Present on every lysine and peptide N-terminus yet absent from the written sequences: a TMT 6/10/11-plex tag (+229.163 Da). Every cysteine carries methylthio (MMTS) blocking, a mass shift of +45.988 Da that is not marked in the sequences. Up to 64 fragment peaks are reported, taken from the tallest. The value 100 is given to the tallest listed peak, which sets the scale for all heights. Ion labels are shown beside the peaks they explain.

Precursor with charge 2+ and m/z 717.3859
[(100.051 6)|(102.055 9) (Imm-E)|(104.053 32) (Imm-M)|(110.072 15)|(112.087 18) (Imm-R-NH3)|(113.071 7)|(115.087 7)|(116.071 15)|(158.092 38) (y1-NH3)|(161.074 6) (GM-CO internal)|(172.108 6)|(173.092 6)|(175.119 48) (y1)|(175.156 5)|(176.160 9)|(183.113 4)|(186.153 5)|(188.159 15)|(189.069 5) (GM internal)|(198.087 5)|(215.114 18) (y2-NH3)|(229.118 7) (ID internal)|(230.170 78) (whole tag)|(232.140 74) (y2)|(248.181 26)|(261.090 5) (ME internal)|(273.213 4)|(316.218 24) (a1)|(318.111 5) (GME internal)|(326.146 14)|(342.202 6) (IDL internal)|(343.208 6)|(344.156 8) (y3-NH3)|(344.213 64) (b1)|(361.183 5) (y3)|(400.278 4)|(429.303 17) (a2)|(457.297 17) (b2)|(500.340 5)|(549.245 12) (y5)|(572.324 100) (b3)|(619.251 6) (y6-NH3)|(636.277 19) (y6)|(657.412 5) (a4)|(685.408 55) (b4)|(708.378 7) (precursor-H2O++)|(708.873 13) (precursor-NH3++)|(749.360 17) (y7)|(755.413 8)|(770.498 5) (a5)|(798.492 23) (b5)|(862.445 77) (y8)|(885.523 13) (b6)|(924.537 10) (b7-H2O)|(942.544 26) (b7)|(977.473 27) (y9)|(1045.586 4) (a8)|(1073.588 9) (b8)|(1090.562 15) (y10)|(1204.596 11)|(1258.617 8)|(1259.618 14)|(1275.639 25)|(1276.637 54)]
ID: NIDLLSGMEGR (99%)
Mods: only the fixed ones
Calculated monoisotopic mass: 1432.7547 Da
Cleavages seen: 10 of 10
Source protein: Troponin I, cardiac muscle (TNNI3, P02646)
Position in protein: 195-205
Protein's organism: Oryctolagus cuniculus
Residues the ladder does not order: none

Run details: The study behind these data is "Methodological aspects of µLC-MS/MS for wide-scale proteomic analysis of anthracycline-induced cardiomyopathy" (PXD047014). The sample is from Oryctolagus cuniculus. Sample conditions: strain: New Zealand White; material: left ventricular myocardium; tmt channels: daunorubicin-treated and saline control, 3 animals each. Proteolytic enzyme: trypsin. Instrument used: Q Exactive. Fragmentation used: HCD.